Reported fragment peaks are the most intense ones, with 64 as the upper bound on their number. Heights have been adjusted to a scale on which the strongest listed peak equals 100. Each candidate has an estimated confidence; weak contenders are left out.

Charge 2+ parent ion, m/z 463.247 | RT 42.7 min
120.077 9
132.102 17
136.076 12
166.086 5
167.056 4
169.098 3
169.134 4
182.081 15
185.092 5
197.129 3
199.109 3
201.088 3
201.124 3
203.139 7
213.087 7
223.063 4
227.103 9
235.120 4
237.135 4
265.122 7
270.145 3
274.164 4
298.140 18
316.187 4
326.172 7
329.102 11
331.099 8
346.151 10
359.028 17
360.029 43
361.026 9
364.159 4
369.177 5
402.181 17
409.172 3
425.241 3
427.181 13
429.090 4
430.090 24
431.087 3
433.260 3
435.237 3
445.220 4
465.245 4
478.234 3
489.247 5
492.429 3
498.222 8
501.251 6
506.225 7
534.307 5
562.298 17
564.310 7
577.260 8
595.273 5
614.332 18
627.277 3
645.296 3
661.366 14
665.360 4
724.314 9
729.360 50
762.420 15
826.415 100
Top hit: VPDLVHVM(+15.99) 99%
Modified residues: oxidation on M8
Monoisotopic mass: 924.4739 Da
Explained intensity: 42%
Bonds covered: 6 of 7
Source protein: Protein phosphatase 1A (PPM1A, P35813)
Order not fixed by the main ion series: V7-M8
Peaks accounted for: 169.134: a2; 197.129: b2; 201.124: y2-CH4SO; 265.122: y2; 326.172: internal-PDL; 402.181: y3; 425.241: b4; 465.245: internal-DLVH; 501.251: y4; 562.298: internal-PDLVH; 614.332: y5; 661.366: b6; 665.360: y6-CH4SO; 729.360: y6; 762.420: y7-CH4SO; 826.415: y7

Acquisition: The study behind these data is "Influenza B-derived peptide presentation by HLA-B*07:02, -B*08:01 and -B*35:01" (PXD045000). Source organism: Homo sapiens. Sample conditions: strain: C1R.B*35:01; material: B-lymphoblastoid cells; genotype: transfected with HLA-B*35:01; treatment: uninfected; extract: HLA class I peptides immunopurified with W6/32 antibody; fraction: pool 2. Digestion enzyme: none used. Acquisition instrument: Q Exactive.